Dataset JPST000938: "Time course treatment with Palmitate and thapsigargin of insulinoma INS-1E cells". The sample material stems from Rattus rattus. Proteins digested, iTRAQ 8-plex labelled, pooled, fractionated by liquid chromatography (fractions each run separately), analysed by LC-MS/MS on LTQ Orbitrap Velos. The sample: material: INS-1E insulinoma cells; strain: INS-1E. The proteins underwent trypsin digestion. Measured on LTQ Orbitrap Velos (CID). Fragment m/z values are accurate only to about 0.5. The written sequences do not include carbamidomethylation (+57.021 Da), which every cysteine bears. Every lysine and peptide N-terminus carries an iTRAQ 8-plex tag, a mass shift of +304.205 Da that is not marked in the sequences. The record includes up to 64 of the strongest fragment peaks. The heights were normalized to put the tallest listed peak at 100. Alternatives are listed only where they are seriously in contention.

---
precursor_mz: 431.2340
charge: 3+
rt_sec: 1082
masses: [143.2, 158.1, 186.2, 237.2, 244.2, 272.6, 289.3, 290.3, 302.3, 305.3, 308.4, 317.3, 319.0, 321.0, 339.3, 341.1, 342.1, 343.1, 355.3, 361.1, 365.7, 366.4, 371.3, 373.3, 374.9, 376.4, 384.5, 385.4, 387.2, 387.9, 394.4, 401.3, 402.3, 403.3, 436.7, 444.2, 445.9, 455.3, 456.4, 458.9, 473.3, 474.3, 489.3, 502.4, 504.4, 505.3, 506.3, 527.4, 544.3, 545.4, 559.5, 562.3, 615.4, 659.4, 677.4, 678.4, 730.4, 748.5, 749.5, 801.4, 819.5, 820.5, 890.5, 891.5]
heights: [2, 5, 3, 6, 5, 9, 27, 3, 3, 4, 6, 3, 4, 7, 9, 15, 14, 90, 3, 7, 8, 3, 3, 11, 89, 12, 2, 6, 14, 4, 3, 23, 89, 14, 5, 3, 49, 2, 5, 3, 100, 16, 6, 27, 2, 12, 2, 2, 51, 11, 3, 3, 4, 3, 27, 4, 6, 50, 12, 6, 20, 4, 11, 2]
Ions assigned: {"289.3": "y2 +NR", "402.3": "y3 +L", "473.3": "y4 +A", "237.2": "y4^2", "544.3": "y5 +A", "272.6": "y5^2", "615.4": "y6 +A", "308.4": "y6^2", "394.4": "y8^2 +GD", "458.9": "y9^2 +E", "376.4": "b1 +A", "505.3": "b2 +E", "562.3": "b3 +G", "677.4": "b4 +D", "339.3": "b4^2", "748.5": "b5 +A", "374.9": "b5^2", "819.5": "b6 +A", "890.5": "b7 +A", "445.9": "b7^2", "502.4": "b8^2 +L", "559.5": "b9^2 +N", "158.1": "y1-NH3", "455.3": "y4-H2O", "456.4": "y4-NH3", "527.4": "y5-NH3", "659.4": "b4-H2O", "801.4": "b6-H2O", "401.3": "b6-H2O^2", "365.7": "y7^2 or b5-H2O^2", "403.3": "y3 13C", "474.3": "y4 13C", "506.3": "b2 13C", "545.4": "y5 13C", "678.4": "b4 13C", "749.5": "b5 13C", "820.5": "b6 13C", "891.5": "b7 13C"}
Suggested sequence: AEGDAAALNR
Match confidence: firm
Lower-ranked matches: n/a
Modifications: only the fixed ones
Formula: C46[13C]7H90N17[15N]O19
Calculated monoisotopic mass: 1290.6835 Da
Matched intensity: 76%
Bond coverage: 9 of 9
Protein: Tropomyosin alpha-4 chain (Tpm4, P09495)
Measured neutral mass: 1290.680 Da